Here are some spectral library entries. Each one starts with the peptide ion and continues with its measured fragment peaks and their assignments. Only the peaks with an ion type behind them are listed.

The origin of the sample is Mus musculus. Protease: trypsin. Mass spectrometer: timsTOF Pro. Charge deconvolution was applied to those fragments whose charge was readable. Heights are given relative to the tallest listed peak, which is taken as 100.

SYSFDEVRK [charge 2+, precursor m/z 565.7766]
338.135=11.3 "b3"
388.211=4.4 "y6-H2O 2+"
402.287=6.3 "y3"
531.326=8.0 "y4"
557.265=8.0 "precursor-NH3 2+"
646.351=54.5 "y5"
793.415=31.7 "y6"
880.452=100.0 "y7"
984.439=4.5 "b8"
Chance of being right: 99%